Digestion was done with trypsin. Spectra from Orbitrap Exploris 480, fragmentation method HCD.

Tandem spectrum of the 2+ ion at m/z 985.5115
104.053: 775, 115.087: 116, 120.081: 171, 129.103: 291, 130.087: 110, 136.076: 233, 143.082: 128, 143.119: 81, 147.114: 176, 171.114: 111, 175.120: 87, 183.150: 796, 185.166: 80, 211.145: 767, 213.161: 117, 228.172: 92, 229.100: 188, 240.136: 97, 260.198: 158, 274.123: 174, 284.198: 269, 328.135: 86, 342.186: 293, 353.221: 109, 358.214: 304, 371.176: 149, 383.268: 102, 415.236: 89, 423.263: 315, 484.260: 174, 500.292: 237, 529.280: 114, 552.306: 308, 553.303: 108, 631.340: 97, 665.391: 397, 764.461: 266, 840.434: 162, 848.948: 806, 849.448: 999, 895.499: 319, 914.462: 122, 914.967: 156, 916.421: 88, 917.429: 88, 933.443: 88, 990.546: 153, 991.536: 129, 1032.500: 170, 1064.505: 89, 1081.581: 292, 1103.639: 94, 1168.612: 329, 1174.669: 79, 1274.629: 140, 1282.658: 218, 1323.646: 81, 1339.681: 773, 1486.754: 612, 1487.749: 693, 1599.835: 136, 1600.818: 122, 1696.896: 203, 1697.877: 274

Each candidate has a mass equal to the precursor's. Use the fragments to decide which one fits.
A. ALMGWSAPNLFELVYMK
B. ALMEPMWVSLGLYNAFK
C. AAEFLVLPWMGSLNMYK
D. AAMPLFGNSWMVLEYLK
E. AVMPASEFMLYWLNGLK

Pick D, AAMPLFGNSWMVLEYLK.

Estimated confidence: 0.99
Labelled peaks: 104.05 M immonium, 115.09 a2, 120.08 F immonium, 129.10 y1-18, 130.09 y1-17, 136.08 Y immonium, 143.08 b2, 147.11 y1, 183.15 int PL-28, 185.17 int VL-28, 211.15 int PL, 213.16 int VL, 229.10 int MP, 260.20 y2, 274.12 b3, 342.19 int MPL, 358.21 int PLF, 371.18 b4, 415.24 int PLFG, 423.26 y3, 484.26 b5, 529.28 int PLFGN, 552.31 y4, 665.39 y5, 764.46 y6, 840.43 y14-17(2+), 848.95 y14(2+), 849.45 y14(2+) 13C, 895.50 y7, 914.46 y15(2+), 914.97 y15(2+) 13C, 1081.58 y8, 1168.61 y9, 1282.66 y10, 1339.68 y11, 1486.75 y12, 1487.75 y12 13C, 1599.84 y13, 1696.90 y14